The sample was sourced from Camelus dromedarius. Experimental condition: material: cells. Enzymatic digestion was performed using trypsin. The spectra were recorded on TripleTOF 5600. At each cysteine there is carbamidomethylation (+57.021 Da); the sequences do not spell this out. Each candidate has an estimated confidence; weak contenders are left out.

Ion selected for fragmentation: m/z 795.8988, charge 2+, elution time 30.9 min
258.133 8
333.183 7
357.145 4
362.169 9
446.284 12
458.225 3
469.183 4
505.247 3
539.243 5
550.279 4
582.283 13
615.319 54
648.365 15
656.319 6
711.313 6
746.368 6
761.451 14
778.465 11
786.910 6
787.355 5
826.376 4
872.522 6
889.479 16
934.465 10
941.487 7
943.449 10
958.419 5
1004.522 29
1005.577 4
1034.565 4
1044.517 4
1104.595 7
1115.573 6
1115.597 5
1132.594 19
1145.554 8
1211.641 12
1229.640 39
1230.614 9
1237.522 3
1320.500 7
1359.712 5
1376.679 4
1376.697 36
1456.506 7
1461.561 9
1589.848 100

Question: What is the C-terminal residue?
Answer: Arginine, i.e. R.

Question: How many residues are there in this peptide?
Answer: Residues: 14.

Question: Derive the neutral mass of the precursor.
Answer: The calculation (m/z − 1.00728) × 2 returns 1589.783 Da.

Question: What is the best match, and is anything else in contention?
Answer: VDFPQDQLTTLTGR
Chance of being right: 0.99

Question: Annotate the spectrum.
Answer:
333.183,y3
362.169,b3
446.284,y4
458.225,internal DQLT
582.283,internal PQDQL
615.319,y11²⁺
648.365,y6
746.368,y13²⁺
761.451,y7
786.910,precursor-H2O²⁺
889.479,y8
943.449,b8
1004.522,y9
1044.517,b9
1115.573,y10-NH3
1132.594,y10
1145.554,b10
1211.641,y11-H2O
1229.640,y11
1359.712,b12
1376.697,y12

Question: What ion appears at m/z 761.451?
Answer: m/z 761.451 represents y7, namely the last 7 residues (LTTLTGR), charge 1+.

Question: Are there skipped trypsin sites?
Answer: It has none.

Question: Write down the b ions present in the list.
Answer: b3, b8, b9, b10 and b12.